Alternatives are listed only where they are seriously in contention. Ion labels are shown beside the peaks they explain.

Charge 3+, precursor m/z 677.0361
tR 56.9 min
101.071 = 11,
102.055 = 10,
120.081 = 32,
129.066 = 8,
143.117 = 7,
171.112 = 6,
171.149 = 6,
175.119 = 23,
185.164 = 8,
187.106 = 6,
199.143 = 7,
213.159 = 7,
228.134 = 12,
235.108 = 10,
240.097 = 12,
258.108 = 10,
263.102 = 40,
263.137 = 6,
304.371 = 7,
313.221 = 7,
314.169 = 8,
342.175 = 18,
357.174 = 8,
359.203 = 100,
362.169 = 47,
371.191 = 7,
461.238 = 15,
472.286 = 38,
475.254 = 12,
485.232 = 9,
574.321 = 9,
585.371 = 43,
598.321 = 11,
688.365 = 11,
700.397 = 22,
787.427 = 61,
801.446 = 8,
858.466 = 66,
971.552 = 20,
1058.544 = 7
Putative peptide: not identified

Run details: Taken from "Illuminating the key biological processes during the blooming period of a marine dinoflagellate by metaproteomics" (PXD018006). Taxon: Prorocentrum donghaiense. Metaproteomic comparison of field-collected cells of the bloom-forming marine dinoflagellate Prorocentrum donghaiense at non-bloom, mid-bloom and late-bloom stages, asking how high biomass growth is sustained under low CO2 and inorganic nutrients. The deposited runs appear to be high-pH fractions of peptide samples. Experimental condition: material: cells (field phytoplankton); setting: coastal sea, dinoflagellate bloom area; extract: tryptic peptides, high-pH reversed-phase fraction. The peptides result from digestion with trypsin. Fragmentation by HCD; spectra measured on Q Exactive HF.